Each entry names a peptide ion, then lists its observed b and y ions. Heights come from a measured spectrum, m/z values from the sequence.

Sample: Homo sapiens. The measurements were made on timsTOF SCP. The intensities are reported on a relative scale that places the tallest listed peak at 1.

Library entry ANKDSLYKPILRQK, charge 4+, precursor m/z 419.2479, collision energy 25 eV
m/z 754.49: 0.710 <y(6)>
m/z 680.90: 1.000 <y(11)++>
m/z 657.44: 0.611 <y(5)>
m/z 623.39: 0.756 <y(10)++>
m/z 544.36: 0.870 <y(4)>
m/z 516.24: 0.481 <b(5)>
m/z 441.80: 0.985 <y(7)++>
m/z 377.75: 0.931 <y(6)++>

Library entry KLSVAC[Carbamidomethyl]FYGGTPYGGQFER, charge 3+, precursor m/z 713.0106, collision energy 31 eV
m/z 1184.58: 0.254 <b(11)>
m/z 1168.54: 0.246 <y(11)>
m/z 1054.50: 0.271 <y(9)>
m/z 1026.51: 0.336 <b(9)>
m/z 969.49: 0.293 <b(8)>
m/z 953.45: 0.496 <y(8)>
m/z 856.39: 0.341 <y(7)>
m/z 806.42: 0.414 <b(7)>
m/z 739.84: 0.608 <y(13)++>
m/z 693.33: 0.388 <y(6)>
m/z 666.30: 0.302 <y(12)++>
m/z 659.35: 0.315 <b(6)>
m/z 636.31: 0.284 <y(5)>
m/z 592.79: 0.509 <b(11)++>
m/z 584.77: 0.547 <y(11)++>
m/z 579.29: 0.483 <y(4)>
m/z 542.27: 0.604 <b(10)++>
m/z 527.75: 0.715 <y(9)++>
m/z 499.32: 0.392 <b(5)>
m/z 485.25: 0.427 <b(8)++>
m/z 477.23: 1.000 <y(8)++>
m/z 451.23: 0.517 <y(3)>
m/z 428.70: 0.573 <y(7)++>
m/z 428.29: 0.267 <b(4)>

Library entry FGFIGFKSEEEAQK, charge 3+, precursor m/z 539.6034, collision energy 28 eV
m/z 1152.55: 0.159 <y(10)>
m/z 1095.53: 0.335 <y(9)>
m/z 820.37: 0.386 <y(7)>
m/z 735.85: 0.438 <b(13)++>
m/z 735.37: 0.566 <y(13)++>
m/z 733.34: 0.219 <y(6)>
m/z 706.86: 0.494 <y(12)++>
m/z 636.30: 0.271 <b(11)++>
m/z 633.32: 0.546 <y(11)++>
m/z 604.29: 0.303 <y(5)>
m/z 576.78: 0.813 <y(10)++>
m/z 548.27: 0.494 <y(9)++>
m/z 522.27: 0.410 <b(5)>
m/z 507.26: 0.044 <b(9)++>
m/z 475.25: 0.291 <y(4)>
m/z 474.74: 1.000 <y(8)++>
m/z 352.17: 0.339 <b(3)>
m/z 346.21: 0.418 <y(3)>

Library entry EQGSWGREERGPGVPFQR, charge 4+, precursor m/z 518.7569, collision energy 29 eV
m/z 1059.45: 0.451 <b(9)>
m/z 713.83: 0.955 <b(13)++>
m/z 646.37: 0.782 <y(5)>
m/z 636.79: 0.068 <b(11)++>
m/z 571.81: 1.000 <y(10)++>
m/z 547.30: 0.707 <y(4)>
m/z 303.18: 0.519 <y(2)>
m/z 274.15: 0.955 <y(4)++>

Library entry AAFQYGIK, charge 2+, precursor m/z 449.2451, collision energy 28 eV
m/z 826.45: 0.380 <y(7)>
m/z 755.41: 0.952 <y(6)>
m/z 608.34: 1.000 <y(5)>
m/z 480.28: 0.952 <y(4)>
m/z 317.22: 0.930 <y(3)>
m/z 260.20: 0.421 <y(2)>

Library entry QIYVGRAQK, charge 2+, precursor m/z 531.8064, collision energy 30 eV
m/z 934.55: 0.359 <y(8)>
m/z 916.50: 0.249 <b(8)>
m/z 821.46: 1.000 <y(7)>
m/z 788.44: 0.290 <b(7)>
m/z 658.40: 0.889 <y(6)>
m/z 559.33: 0.996 <y(5)>
m/z 504.28: 0.290 <b(4)>
m/z 502.31: 0.281 <y(4)>
m/z 405.21: 0.539 <b(3)>

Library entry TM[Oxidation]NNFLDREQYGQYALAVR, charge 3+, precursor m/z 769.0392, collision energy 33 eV
m/z 1265.56: 0.342 <b(10)>
m/z 1040.55: 0.098 <y(9)>
m/z 1029.01: 0.346 <y(17)++>
m/z 1016.47: 0.332 <b(17)++>
m/z 971.99: 0.302 <y(16)++>
m/z 914.97: 0.483 <y(15)++>
m/z 877.49: 0.342 <y(8)>
m/z 841.44: 0.322 <y(14)++>
m/z 807.35: 0.307 <b(13)++>
m/z 784.89: 0.049 <y(13)++>
m/z 743.33: 0.390 <b(12)++>
m/z 727.38: 0.576 <y(12)++>
m/z 692.41: 0.546 <y(6)>
m/z 633.28: 0.620 <b(10)++>
m/z 624.24: 0.312 <b(5)>
m/z 569.25: 0.956 <b(9)++>
m/z 529.35: 1.000 <y(5)>
m/z 477.18: 0.234 <b(4)>
m/z 458.31: 0.454 <y(4)>
m/z 345.22: 0.424 <y(3)>
m/z 249.09: 0.493 <b(2)>

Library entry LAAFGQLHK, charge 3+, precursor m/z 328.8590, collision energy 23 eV
m/z 800.44: 0.354 <y(7)>
m/z 729.40: 0.991 <y(6)>
m/z 582.34: 1.000 <y(5)>
m/z 403.23: 0.793 <b(4)>
m/z 397.26: 0.802 <y(3)>
m/z 284.17: 0.845 <y(2)>

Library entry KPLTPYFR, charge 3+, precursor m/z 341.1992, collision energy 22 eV
m/z 847.47: 0.056 <b(7)>
m/z 683.35: 0.236 <y(5)>
m/z 582.30: 0.578 <y(4)>
m/z 485.25: 1.000 <y(3)>
m/z 440.29: 0.460 <b(4)>
m/z 342.18: 0.056 <y(5)++>
m/z 339.24: 0.323 <b(3)>
m/z 322.19: 0.646 <y(2)>
m/z 226.15: 0.652 <b(2)>

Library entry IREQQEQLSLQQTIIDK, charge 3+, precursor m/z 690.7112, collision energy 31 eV
m/z 1225.65: 0.041 <b(10)>
m/z 1158.67: 0.217 <y(10)>
m/z 1112.57: 0.438 <b(9)>
m/z 1045.59: 0.880 <y(9)>
m/z 1025.54: 0.286 <b(8)>
m/z 958.56: 0.281 <y(8)>
m/z 912.45: 0.484 <b(7)>
m/z 905.00: 0.641 <b(15)++>
m/z 848.45: 0.332 <b(14)++>
m/z 845.47: 0.539 <y(7)>
m/z 791.91: 0.428 <b(13)++>
m/z 784.39: 0.332 <b(6)>
m/z 717.41: 0.594 <y(6)>
m/z 677.36: 0.456 <b(11)++>
m/z 655.35: 0.525 <b(5)>
m/z 613.33: 0.489 <b(10)++>
m/z 589.36: 0.535 <y(5)>
m/z 579.84: 0.783 <y(10)++>
m/z 556.79: 0.521 <b(9)++>
m/z 527.29: 0.369 <b(4)>
m/z 523.30: 0.742 <y(9)++>
m/z 513.27: 0.562 <b(8)++>
m/z 488.31: 0.618 <y(4)>
m/z 479.78: 0.866 <y(8)++>
m/z 456.73: 0.539 <b(7)++>
m/z 423.24: 0.512 <y(7)++>
m/z 399.24: 0.249 <b(3)>
m/z 392.70: 1.000 <b(6)++>
m/z 375.22: 0.544 <y(3)>
m/z 328.18: 0.277 <b(5)++>
m/z 264.15: 0.571 <b(4)++>
m/z 262.14: 0.383 <y(2)>

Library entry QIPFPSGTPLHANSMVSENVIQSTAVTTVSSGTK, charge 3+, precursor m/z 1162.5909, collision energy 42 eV
m/z 1622.81: 0.323 <y(32)++>
m/z 1268.63: 0.364 <b(24)++>
m/z 1266.65: 0.298 <y(13)>
m/z 1218.10: 0.268 <b(23)++>
m/z 1175.62: 0.348 <b(11)>
m/z 1138.59: 0.333 <y(12)>
m/z 1054.02: 0.606 <b(20)++>
m/z 1051.56: 0.232 <y(11)>
m/z 1004.48: 0.323 <b(19)++>
m/z 950.52: 0.344 <y(10)>
m/z 904.97: 0.556 <y(18)++>
m/z 879.48: 0.460 <y(9)>
m/z 789.89: 0.460 <b(15)++>
m/z 780.41: 0.535 <y(8)>
m/z 690.37: 0.318 <y(14)++>
m/z 679.36: 0.384 <y(7)>
m/z 633.83: 0.525 <y(13)++>
m/z 578.31: 0.293 <y(6)>
m/z 486.27: 0.419 <b(4)>
m/z 479.25: 1.000 <y(5)>
m/z 392.21: 0.288 <y(4)>
m/z 305.18: 0.525 <y(3)>

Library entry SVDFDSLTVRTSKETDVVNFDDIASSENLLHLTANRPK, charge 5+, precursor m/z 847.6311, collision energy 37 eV
m/z 1128.07: 0.694 <y(20)++>
m/z 997.52: 0.711 <y(18)++>
m/z 990.50: 0.958 <b(18)++>
m/z 940.01: 1.000 <y(17)++>
m/z 882.49: 0.893 <y(16)++>
m/z 825.95: 0.669 <y(15)++>
m/z 790.43: 0.810 <y(14)++>
m/z 686.39: 0.735 <y(6)>
m/z 654.83: 0.074 <b(12)++>

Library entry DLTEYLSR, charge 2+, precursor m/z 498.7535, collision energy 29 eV
m/z 881.47: 0.098 <y(7)>
m/z 768.39: 1.000 <y(6)>
m/z 667.34: 0.229 <y(5)>
m/z 622.27: 0.046 <b(5)>
m/z 538.30: 0.063 <y(4)>
m/z 375.24: 0.206 <y(3)>
m/z 262.15: 0.188 <y(2)>